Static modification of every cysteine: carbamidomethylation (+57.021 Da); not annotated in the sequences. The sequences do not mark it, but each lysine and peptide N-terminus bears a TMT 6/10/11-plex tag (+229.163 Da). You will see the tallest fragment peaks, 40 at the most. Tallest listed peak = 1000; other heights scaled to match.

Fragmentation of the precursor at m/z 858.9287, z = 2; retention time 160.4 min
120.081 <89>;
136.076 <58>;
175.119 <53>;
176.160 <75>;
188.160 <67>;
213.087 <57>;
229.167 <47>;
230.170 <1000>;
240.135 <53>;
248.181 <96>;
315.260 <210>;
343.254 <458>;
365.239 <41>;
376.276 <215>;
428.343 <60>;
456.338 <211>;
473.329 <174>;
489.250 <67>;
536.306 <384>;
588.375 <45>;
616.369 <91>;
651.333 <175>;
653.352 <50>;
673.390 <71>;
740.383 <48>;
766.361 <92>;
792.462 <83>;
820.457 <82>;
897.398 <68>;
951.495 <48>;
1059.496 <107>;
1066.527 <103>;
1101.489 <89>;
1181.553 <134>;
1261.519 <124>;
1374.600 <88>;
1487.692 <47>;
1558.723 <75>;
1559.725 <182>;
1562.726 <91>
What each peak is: 376.276 is y1, 536.306 is y2, 651.333 is y3, 766.361 is y4, 897.398 is y5, 1101.489 is y7, 1261.519 is y8, 1374.600 is y9, 343.254 is b1, 456.338 is b2, 616.369 is b3, 673.390 is b4, 820.457 is b5, 951.495 is b6, 1066.527 is b7, 1181.553 is b8, 315.260 is a1, 428.343 is a2, 588.375 is a3, 792.462 is a5, 120.081 is immonium F, 230.170 is intact tag
Hits: {"LICGFMDDCK": 0.99}
Modified residues: only the fixed ones
Molecular formula: C68[13C]8H123N15[15N]2O21S3
Monoisotopic mass: 1715.8451 Da
Intensity explained: 74%
Bond coverage: 9 of 9
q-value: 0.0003
From protein: Golgi apparatus protein 1 (GLG1, Q92896)
Residues: 233-242
Protein's organism: Homo sapiens

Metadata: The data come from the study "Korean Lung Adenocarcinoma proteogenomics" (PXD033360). The sample material stems from Homo sapiens. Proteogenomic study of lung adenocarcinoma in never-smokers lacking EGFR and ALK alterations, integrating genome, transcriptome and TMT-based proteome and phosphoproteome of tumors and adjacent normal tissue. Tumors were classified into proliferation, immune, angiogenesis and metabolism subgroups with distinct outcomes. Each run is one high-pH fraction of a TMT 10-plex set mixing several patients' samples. Sample details: material: lung tissue; clinical group: never-smoker lung adenocarcinoma without EGFR or ALK alteration; extract: tryptic peptides, high-pH reversed-phase fraction, global proteome; fraction: 12. Protein cleavage by trypsin. The spectra come from Q Exactive, and fragmentation was by HCD.